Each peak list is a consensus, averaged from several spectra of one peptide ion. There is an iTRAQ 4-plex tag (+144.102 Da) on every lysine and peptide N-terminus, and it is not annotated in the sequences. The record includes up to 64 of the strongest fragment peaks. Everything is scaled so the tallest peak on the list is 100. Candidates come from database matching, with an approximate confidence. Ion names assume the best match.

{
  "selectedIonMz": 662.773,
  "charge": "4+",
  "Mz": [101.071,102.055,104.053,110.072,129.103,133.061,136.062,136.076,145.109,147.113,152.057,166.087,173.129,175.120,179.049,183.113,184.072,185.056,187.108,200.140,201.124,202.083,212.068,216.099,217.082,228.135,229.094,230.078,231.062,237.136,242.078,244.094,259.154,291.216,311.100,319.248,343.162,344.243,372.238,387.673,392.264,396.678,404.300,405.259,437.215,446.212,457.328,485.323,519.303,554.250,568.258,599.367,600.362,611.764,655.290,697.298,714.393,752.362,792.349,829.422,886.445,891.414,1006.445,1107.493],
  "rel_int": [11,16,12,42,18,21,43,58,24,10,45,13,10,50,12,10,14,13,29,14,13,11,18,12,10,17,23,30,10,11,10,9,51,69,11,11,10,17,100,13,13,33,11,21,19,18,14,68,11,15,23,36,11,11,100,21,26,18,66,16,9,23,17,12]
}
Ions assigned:
  175.120 y1 +R
  437.215 y3 +FD
  568.258 y4 +M
  655.290 y5 +S
  792.349 y6 +H
  396.678 y6++
  891.414 y7 +V
  446.212 y7++
  1006.445 y8 +D
  1107.493 y9 +T
  554.250 y9++
  611.764 y10++ +D
  697.298 y12++ +GN
  259.154 b1 +N
  372.238 b2 +I
  485.323 b3 +L
  599.367 b4 +N
  714.393 b5 +D
  829.422 b6 +D
  886.445 b7 +G
  387.673 y6-H2O++
  344.243 a2
  457.328 a3
  200.140 internal LN-CO
  202.083 internal ND-CO
  217.082 internal DT
  228.135 internal LN
  230.078 internal ND
  231.062 internal DD
  237.136 internal VH
  343.162 internal LND
  104.053 immonium M
  110.072 immonium H
  145.109 cleaved tag
  600.362 b4 13C
Best hit: NILNDDGSS[Phospho]DGNDTDVHSMFDR
Confidence: 50%
Not ruled out: NILNDDGS[Phospho]SDGNDTDVHSMFDR - 50%
Same sequence; the site is what is uncertain.

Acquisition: The biological material was derived from Plasmodium falciparum. For these spectra the fragmentation method was HCD.